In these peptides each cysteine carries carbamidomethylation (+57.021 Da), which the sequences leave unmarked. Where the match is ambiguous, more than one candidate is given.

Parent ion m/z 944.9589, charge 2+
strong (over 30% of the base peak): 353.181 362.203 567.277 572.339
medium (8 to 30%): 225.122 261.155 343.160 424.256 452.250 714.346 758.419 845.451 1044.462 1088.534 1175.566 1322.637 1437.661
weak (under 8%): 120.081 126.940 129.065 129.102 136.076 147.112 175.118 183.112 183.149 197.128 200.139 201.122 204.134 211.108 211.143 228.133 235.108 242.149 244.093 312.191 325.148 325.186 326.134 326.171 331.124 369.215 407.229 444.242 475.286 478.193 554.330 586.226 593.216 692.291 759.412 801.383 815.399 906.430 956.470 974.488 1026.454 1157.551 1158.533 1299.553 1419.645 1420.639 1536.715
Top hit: [-17.0265]-QLQVDFSNESWPITGGK
Estimated confidence: 99%
Modified residues: cyclisation to pyroglutamate on the N-terminus
Elemental formula: C85H125N21O28
Calculated monoisotopic mass: 1887.9003 Da
Mass error: +1.6 ppm
Intensity explained: 93%
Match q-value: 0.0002
Neutral mass: 1887.903 Da
Fragment annotation: imm F 120.081, y1-H2O 129.102, y1 147.112, PI-CO internal 183.149, a2 197.128, QV-CO internal 200.139, y2 204.134, PI internal 211.143, b2 225.122, QV internal 228.133, FS internal 235.108, LQ internal 242.149, NE internal 244.093, y3 261.155, PIT internal 312.191, a3 325.186, SNE internal 331.124, QVD internal 343.160, b3 353.181, y4 362.203, PITG internal 369.215, a4 424.256, b4 452.250, y5 475.286, FSNE internal 478.193, y6-H2O 554.330, b5 567.277, y6 572.339, b6 714.346, y7 758.419, b7 801.383, y8 845.451, y9 974.488, b9-H2O 1026.454, b9 1044.462, y10 1088.534, y11-H2O 1157.551, y11-NH3 1158.533, y11 1175.566, b11-H2O 1299.553, y12 1322.637, y13-H2O 1419.645, y13-NH3 1420.639, y13 1437.661

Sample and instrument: Digest: trypsin. The fragments were produced by HCD.